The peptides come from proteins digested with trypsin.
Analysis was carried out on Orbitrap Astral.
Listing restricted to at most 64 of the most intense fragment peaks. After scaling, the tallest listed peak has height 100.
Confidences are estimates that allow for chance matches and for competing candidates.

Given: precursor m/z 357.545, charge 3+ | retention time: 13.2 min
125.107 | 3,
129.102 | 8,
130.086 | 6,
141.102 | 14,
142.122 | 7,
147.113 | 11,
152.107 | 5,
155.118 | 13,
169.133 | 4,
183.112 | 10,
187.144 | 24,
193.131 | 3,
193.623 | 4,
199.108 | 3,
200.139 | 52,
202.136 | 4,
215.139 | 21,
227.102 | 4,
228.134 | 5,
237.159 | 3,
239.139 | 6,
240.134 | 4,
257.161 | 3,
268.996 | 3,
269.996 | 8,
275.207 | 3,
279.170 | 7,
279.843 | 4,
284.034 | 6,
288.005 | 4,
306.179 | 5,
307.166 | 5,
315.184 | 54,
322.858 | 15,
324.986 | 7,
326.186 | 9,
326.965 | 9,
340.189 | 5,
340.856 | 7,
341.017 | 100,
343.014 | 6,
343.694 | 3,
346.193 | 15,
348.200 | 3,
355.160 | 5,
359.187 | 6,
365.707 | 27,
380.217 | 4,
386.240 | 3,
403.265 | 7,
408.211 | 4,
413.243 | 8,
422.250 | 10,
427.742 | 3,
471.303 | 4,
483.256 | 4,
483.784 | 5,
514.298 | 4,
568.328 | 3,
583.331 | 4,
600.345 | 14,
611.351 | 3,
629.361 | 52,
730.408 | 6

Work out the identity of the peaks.
147.11,y1
275.21,y2
403.27,y3
202.14,y3++
629.36,y5
315.18,y5++
730.41,y6
365.71,y6++
422.25,y7++
228.13,b2
129.10,y1-H2O
130.09,y1-NH3
386.24,y3-NH3
193.62,y3-NH3++
514.30,y4-H2O
611.35,y5-H2O
306.18,y5-H2O++
413.24,y7-H2O++
200.14,a2
355.16,internal PEQ
483.26,internal PEQK

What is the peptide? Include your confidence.
NILTPEQKK
Reliability: near certain, 99%
Alternatives: nothing close

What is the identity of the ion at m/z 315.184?
The ion y5++ gives the peak at m/z 315.184; it corresponds to the last 5 residues (PEQKK), charge 2+.